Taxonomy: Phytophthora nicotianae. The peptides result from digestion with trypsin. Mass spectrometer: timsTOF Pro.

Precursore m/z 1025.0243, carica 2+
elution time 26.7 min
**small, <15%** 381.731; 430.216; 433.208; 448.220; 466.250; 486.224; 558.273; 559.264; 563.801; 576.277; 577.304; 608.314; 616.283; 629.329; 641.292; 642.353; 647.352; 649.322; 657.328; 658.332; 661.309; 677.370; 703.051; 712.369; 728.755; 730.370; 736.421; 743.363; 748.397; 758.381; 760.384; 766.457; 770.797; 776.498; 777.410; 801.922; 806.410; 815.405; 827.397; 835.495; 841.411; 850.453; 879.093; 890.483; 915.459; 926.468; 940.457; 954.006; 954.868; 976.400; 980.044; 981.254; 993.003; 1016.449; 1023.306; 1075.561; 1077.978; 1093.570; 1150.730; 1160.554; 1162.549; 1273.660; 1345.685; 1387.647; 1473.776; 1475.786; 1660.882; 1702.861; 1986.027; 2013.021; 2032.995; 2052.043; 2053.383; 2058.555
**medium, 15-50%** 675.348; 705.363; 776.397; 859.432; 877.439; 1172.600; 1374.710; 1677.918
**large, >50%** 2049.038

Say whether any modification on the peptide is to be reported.
Yes. Modification entry: oxidation on M15.

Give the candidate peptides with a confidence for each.
AQFTQVTTPGELAPM[+15.9949]QVSK - secure

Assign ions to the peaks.
b4-18 430.216, b4 448.220, b5-18 558.273, b5 576.277, y5 608.314, a6 647.352, b6-18 657.328, b6-17 658.332, b6 675.348, y6 705.363, a7 748.397, b7-18 758.381, b7 776.397, b8-18 859.432, b8 877.439, y10 1075.561, b11 1160.554, y11 1172.600, b12 1273.660, y13 1374.710, y14 1473.776, y16 1702.861, precursor 2049.038

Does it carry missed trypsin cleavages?
There are none.